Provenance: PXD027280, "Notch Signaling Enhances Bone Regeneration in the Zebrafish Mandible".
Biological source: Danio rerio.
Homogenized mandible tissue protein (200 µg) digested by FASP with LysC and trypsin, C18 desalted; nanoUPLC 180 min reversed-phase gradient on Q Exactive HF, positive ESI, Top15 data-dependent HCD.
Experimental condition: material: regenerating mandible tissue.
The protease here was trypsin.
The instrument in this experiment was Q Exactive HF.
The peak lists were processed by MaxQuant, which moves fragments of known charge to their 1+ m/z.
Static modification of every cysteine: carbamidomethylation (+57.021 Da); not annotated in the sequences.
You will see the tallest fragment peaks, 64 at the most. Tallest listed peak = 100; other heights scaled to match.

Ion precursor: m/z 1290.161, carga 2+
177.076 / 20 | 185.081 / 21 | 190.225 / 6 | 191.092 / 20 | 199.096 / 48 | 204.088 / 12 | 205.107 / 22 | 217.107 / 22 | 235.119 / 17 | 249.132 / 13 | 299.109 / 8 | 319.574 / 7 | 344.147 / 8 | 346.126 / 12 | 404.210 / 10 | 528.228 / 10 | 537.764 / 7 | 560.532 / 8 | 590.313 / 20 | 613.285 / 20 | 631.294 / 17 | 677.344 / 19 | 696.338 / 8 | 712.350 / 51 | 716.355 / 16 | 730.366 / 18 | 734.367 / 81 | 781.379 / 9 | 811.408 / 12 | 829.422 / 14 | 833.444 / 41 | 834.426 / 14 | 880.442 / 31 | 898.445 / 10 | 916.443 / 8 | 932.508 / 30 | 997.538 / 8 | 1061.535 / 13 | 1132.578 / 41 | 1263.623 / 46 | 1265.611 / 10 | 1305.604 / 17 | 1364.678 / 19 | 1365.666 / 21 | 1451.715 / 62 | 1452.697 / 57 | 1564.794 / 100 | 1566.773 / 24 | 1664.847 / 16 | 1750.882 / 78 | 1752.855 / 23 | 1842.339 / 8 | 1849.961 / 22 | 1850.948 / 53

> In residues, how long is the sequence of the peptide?
Length: 26 residues.

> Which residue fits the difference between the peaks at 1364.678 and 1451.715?
For a gap of 87.037, the match is serine (S), with residue mass 87.032.

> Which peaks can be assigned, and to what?
404.21: y4
590.31: y6 +SV
677.34: y7 +S
734.37: y8 +G
833.44: y9 +V
932.51: y10 +V
1061.54: y11 +E
1132.58: y12 +A
1263.62: y13 +M
1364.68: y14 +T
1451.72: y15 +S
1564.79: y16 +L
1750.88: y18 +SV
1849.96: y19 +V
631.29: b6
730.37: b7 +V
829.42: b8 +V
716.36: y8-H2O
613.29: b6-H2O
712.35: b7-H2O
811.41: b8-H2O
898.45: b9-H2O
997.54: b10-H2O
346.13: int. SEE

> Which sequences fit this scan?
ALSEETVVSVLSTMAEVVGSSVDAAK [0.99]